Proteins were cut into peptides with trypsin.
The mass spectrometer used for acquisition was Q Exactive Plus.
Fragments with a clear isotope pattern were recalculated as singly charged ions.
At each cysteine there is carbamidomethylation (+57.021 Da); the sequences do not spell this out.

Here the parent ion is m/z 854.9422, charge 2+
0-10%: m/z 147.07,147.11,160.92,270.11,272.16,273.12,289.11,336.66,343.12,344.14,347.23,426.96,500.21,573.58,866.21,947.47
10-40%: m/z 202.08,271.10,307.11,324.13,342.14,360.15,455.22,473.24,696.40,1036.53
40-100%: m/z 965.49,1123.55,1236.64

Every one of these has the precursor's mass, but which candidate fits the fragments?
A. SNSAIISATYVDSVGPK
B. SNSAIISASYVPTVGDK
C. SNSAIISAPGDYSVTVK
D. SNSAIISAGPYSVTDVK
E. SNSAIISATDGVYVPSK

C, that is, SNSAIISAPGDYSVTVK. Count of matched b and y ions: 9 for A, 9 for B, 11 for C, 9 for D and 9 for E.

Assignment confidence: 0.99
Assignments: y(1) at 147.11 | y(3) at 347.23 | y(6) at 696.40 | y(9) at 965.49 | y(10) at 1036.53 | y(11) at 1123.55 | y(12) at 1236.64 | b(2) at 202.08 | b(3) at 289.11 | b(4) at 360.15 | b(5) at 473.24 | y(9)-H2O at 947.47 | b(3)-H2O at 271.10 | b(4)-H2O at 342.14 | b(4)-NH3 at 343.12 | b(5)-H2O at 455.22 | int(PGD) at 270.11 | int(SAI) at 272.16 | int(NSA) at 273.12